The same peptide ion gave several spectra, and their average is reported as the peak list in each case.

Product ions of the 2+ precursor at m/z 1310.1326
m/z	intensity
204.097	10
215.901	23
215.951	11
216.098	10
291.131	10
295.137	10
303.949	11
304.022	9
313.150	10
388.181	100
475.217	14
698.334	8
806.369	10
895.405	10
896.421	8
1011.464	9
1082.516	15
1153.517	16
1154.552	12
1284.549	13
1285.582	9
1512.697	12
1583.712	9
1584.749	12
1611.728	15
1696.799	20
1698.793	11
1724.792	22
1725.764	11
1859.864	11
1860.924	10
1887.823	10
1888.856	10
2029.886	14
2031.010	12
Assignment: GAANDLRNQAAAMGGNVIYGISSPSQG
P(correct): 90%
Alternatives: nothing close
Modified residues: none; Elemental formula: C108H175N35O39S; Calculated mass: 2618.2507 Da; Intensity explained: 64%; Cleavages seen: 13 of 26; From protein: Uncharacterized protein YjeI (yjeI, P0AF70); Residues: 70-96; Organism: Escherichia coli
What each peak is:
204.097 y_2
291.131 y_3
388.181 y_4
475.217 y_5
895.405 y_9
1153.517 y_23 2+
698.334 b_7
1011.464 b_10
1082.516 b_11
1284.549 b_13
1512.697 b_16
1611.728 b_17
806.369 b_17 2+
1724.792 b_18
1887.823 b_19
216.098 int SQ
295.137 int PSQ-H2O
313.150 int PSQ
896.421 y_9 M+1
1888.856 b_19 M+1

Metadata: Taxon: Escherichia coli. Fragmentation was done with HCD.